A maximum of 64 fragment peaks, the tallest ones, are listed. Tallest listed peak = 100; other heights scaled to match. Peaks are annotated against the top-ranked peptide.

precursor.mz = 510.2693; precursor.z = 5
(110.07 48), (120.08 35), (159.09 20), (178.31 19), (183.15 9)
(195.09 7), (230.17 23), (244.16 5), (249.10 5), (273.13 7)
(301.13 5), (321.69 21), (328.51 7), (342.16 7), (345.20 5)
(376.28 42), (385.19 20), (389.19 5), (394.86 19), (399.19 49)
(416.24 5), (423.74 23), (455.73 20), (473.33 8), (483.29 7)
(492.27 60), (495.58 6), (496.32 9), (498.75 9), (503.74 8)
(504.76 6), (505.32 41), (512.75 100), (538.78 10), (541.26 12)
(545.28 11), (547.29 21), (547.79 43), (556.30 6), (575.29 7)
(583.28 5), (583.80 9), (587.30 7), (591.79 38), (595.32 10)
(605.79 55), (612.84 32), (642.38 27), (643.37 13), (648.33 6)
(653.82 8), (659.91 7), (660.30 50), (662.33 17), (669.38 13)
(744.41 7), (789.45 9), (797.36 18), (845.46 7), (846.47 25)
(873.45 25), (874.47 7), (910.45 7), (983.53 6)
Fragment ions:
110.07 imm H
120.08 imm F
159.09 imm W
195.09 int HG
230.17 intact tag
244.16 y2-H2O++
273.13 int NW-CO
301.13 int NW
321.69 y3++
328.51 y6+++
342.16 int HGF
345.20 b1+
376.28 y1+
399.19 b5++
416.24 b2+
423.74 y5++
455.73 b6++
492.27 y6++
503.74 b7-H2O++
505.32 y2+
512.75 b7++
545.28 b3+
547.29 y7-H2O++
547.79 y7-NH3++
556.30 y7++
605.79 b8++
612.84 y8++
642.38 y3+
653.82 b9-NH3++
660.30 b4+
662.33 b9++
669.38 y9++
789.45 y4+
797.36 b5+
846.47 y5+
910.45 b6+
983.53 y6+
Leading candidate: [TMT6plex]-DAEDHINWLLQHGFHEK[TMT6plex] (99%)
Theoretical neutral mass: 2546.3072 Da
Precursor error: +1.1 ppm
Observed mass: 2546.310 Da

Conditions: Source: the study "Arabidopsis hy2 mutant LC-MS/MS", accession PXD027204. The biological material was derived from Arabidopsis thaliana. Seedlings lysed in urea/SDS buffer, FASP digestion, TMT6 labelling, offline pre-fractionation on Ultimate 3000, nano-LC-MS/MS on Orbitrap Fusion Lumos with EASY-nLC; Proteome Discoverer 2.1 and Scaffold Q+. Digestion protease: trypsin. Instrument: Orbitrap Fusion Lumos (fragmentation by HCD).